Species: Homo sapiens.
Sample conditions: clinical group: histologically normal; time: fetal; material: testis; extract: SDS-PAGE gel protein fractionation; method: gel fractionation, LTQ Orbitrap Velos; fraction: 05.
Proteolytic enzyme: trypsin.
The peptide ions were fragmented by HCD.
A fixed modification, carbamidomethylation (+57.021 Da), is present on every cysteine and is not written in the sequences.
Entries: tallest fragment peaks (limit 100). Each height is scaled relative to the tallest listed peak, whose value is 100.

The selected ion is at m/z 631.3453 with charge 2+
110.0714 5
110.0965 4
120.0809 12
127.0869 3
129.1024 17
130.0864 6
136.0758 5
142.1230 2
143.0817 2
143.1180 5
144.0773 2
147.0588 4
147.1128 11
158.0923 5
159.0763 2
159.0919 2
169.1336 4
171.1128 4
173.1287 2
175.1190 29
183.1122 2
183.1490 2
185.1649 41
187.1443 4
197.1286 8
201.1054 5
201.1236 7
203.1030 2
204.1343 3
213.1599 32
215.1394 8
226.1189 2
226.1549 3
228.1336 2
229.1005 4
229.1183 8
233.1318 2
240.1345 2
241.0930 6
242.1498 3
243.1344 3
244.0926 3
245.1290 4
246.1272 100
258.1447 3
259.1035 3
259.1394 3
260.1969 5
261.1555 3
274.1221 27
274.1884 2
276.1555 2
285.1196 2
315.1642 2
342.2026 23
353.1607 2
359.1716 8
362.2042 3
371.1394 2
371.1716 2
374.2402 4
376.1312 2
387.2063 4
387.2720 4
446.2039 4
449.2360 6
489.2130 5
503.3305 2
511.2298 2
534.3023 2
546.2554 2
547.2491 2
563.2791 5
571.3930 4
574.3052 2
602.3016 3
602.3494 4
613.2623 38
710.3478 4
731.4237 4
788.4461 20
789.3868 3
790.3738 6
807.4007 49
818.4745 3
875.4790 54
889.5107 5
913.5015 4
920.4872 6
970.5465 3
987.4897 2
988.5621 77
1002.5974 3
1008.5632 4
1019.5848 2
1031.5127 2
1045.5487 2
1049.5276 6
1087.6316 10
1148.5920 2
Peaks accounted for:
y1	175.1190
y2	274.1884
y3	387.2720
y5	571.3930
y6	731.4237
y7	788.4461
y8	875.4790
y9	988.5621
y10	1087.6316
b2	274.1221
b3	387.2063
y1-NH3	158.0923
y9-H2O	970.5465
a1	147.0588
a2	246.1272
int. LS-CO	173.1287
int. LS-H2O	183.1122
int. LS	201.1236
int. LSG-H2O	240.1345
int. LSG	258.1447
int. SGCA	376.1312
Putative IDs:
1) (+43.01)-MVLSGCAIIVR (99%)
Modified residues: carbamylation on the N-terminus
Formula: C53H96N16O15S2
Precursor mass error: +6.2 ppm
Backbone bonds with an ion: 9 of 10
Protein match: Staphylococcal nuclease domain-containing protein 1 (SND1, Q7KZF4)
Position in protein: 26-36
Organism: Homo sapiens
Observed mass: 1260.676 Da
Order taken from the database: A7-I8
Probable co-eluting peptide: IVEIPFNSTNK, charge 2, m/z 631.34; its peaks: y1 147.1128, b2 213.1599, y2 261.1555, b3 342.2026, y3 362.2042, y4 449.2360, y5 563.2791, y6 710.3478, y7 807.4007, y8 920.4872, y9 1049.5276, y10 1148.5920